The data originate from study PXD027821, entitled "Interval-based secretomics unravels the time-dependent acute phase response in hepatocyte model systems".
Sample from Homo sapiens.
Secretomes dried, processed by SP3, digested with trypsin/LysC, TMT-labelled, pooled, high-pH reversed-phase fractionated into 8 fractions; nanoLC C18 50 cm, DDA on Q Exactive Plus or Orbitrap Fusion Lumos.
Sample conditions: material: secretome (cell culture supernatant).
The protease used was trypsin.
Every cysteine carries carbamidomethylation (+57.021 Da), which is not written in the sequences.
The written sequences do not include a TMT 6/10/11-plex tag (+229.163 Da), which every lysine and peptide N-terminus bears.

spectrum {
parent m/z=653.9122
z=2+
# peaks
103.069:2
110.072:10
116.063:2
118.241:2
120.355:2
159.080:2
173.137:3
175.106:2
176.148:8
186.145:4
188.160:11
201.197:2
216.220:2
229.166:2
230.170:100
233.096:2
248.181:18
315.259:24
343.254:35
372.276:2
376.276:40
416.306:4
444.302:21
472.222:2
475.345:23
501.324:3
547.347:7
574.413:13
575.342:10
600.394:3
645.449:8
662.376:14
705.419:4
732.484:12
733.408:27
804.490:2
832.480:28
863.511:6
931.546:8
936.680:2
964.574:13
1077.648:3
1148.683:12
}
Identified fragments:
376.28,y(1) +K
475.35,y(2) +V
574.41,y(3) +V
645.45,y(4) +A
732.48,y(5) +S
964.57,y(7) +TM
343.25,b(1) +L
444.30,b(2) +T
575.34,b(3) +M
662.38,b(4) +S
733.41,b(5) +A
832.48,b(6) +V
931.55,b(7) +V
315.26,a(1)
416.31,a(2)
547.35,a(3)
705.42,a(5)
804.49,a(6)
233.10,internal-TM
230.17,tag ion
Hits:
1. LTMSAVVK [confident]
Mods: only the fixed ones | Chemical formula: C53[13C]8H109N11[15N]2O15S | Backbone bonds with an ion: 7 of 7 | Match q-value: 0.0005 | Protein: DNA-directed RNA polymerase III subunit RPC3 (POLR3C, Q9BUI4) | Protein positions: 116-123 | Species: Homo sapiens